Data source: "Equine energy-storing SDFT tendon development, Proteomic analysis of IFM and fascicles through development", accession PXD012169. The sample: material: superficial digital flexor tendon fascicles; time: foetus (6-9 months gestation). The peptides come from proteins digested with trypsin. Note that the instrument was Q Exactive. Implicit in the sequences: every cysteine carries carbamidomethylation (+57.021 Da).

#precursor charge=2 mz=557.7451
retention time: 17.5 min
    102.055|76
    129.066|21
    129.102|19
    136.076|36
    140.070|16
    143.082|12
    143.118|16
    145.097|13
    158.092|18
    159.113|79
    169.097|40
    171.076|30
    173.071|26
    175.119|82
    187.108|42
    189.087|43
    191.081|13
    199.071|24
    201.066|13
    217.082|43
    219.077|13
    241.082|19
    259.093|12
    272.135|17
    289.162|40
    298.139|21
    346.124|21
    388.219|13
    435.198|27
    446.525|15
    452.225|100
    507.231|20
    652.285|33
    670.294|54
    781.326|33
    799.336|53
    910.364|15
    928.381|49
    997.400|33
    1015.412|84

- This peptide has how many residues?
  8 residues in total.

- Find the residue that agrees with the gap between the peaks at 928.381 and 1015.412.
  The residue matching the gap of 87.031 is serine (S), residue mass 87.032.

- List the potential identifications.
  VSEEW[Dioxidation]YNR (prob. 0.90)

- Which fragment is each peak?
  102.055 immonium E | 136.076 immonium Y | 158.092 y1-17 | 159.113 a2 | 169.097 b2-18 | 175.119 y1 | 187.108 b2 | 189.087 SE-28 internal | 199.071 SE-18 internal | 217.082 SE internal | 241.082 EE-18 internal | 259.093 EE internal | 272.135 y2-17 | 289.162 y2 | 298.139 b3-18 | 346.124 SEE internal | 435.198 y3-17 | 452.225 y3 | 652.285 y4-18 | 670.294 y4 | 781.326 y5-18 | 799.336 y5 | 910.364 y6-18 | 928.381 y6 | 997.400 y7-18 | 1015.412 y7

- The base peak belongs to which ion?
  The signal at m/z 452.225 is annotated y3: the last 3 residues (YNR), charge 1+.